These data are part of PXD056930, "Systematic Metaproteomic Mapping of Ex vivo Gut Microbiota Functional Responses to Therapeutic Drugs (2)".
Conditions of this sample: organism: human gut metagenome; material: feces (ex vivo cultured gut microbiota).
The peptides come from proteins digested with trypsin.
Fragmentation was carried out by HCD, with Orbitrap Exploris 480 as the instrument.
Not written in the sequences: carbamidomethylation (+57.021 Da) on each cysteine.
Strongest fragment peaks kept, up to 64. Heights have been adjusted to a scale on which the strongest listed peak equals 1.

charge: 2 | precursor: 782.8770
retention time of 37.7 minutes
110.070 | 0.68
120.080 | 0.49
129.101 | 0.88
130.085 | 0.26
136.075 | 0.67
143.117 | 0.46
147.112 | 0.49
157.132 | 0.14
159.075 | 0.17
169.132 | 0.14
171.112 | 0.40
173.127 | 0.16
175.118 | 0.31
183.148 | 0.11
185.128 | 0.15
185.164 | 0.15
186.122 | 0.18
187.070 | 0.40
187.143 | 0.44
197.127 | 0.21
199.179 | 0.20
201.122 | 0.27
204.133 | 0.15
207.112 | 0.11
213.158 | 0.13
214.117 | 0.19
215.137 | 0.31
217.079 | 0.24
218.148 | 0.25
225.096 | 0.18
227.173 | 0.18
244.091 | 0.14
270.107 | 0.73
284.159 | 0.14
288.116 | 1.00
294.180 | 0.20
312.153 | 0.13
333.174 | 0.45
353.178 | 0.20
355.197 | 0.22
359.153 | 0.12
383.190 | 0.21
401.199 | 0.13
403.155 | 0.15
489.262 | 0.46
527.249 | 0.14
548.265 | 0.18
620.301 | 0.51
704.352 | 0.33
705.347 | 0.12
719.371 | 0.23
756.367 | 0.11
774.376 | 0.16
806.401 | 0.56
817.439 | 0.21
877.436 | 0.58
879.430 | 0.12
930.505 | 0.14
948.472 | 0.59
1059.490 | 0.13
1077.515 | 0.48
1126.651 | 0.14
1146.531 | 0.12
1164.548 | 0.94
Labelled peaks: {"y1-H2O": 129.10, "y1-NH3": 130.09, "y1": 147.11, "a2": 159.08, "b2": 187.07, "int(TL-CO)": 187.14, "int(TL-H2O)": 197.13, "y2-NH3": 201.12, "int(TL)": 215.14, "int(DT)": 217.08, "y2": 218.15, "b3-H2O": 270.11, "b3": 288.12, "y3": 333.17, "int(SEAA)": 359.15, "b4-H2O": 383.19, "b4": 401.20, "y5": 489.26, "y6": 620.30, "y7": 719.37, "y8": 806.40, "y9": 877.44, "y10": 948.47, "y11": 1077.52, "y12-H2O": 1146.53, "y12": 1164.55}
Interpretation: ADTLSEAASVMGVDAK (prob. 99%)
Error: -3.6 ppm; Share of listed intensity explained: 57%; Residues whose order the peaks leave open: A1-D2, G12-V13